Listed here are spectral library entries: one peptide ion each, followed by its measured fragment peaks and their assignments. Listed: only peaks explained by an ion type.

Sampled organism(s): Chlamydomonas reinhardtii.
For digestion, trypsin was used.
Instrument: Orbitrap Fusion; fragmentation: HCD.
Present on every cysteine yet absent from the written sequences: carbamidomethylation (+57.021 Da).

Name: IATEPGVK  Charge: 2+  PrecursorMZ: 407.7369
129.102 = 8 y1-H2O; 130.086 = 5 y1-NH3; 147.113 = 9 y1
155.081 = 13 internal-PG; 157.133 = 36 a2; 185.128 = 24 b2
203.102 = 4 internal-TE-CO; 231.097 = 4 internal-TE; 246.181 = 4 y2
254.150 = 12 internal-PGV; 303.202 = 7 y3; 400.255 = 100 y4
511.288 = 4 y5-H2O; 529.297 = 6 y5; 630.345 = 47 y6
683.372 = 10 y7-H2O; 701.383 = 50 y7
Reliability: secure

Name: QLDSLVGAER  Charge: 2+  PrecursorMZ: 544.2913
129.066 = 6 internal-GA; 175.119 = 19 y1; 201.123 = 7 internal-SL
214.155 = 24 a2; 224.139 = 11 b2-H2O; 225.123 = 15 b2-NH3
242.150 = 8 b2; 339.166 = 9 b3-H2O; 340.150 = 8 b3-NH3
415.193 = 7 y4-NH3; 427.182 = 17 b4-NH3; 432.220 = 63 y4
531.288 = 70 y5; 535.285 = 100 p-H2O 2+; 644.373 = 13 y6
731.404 = 25 y7; 846.431 = 58 y8; 959.517 = 9 y9
Reliability: secure

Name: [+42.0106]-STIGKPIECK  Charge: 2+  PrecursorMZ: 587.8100
129.102 = 24 y1-H2O; 147.112 = 16 y1; 186.124 = 26 internal-GK
213.086 = 29 b2-H2O; 307.143 = 54 y2; 326.171 = 9 b3-H2O
340.186 = 13 internal-PIE; 344.181 = 11 b3; 361.218 = 9 b7-H2O 2+
401.203 = 9 b4; 418.175 = 12 y3-H2O; 436.186 = 12 y3
472.765 = 15 y8 2+; 500.216 = 15 internal-PIEC; 523.288 = 11 y9 2+
578.804 = 8 p-H2O 2+; 646.322 = 100 y5; 774.418 = 11 y6
831.439 = 85 y7; 868.477 = 9 b8; 944.522 = 15 y8
Reliability: secure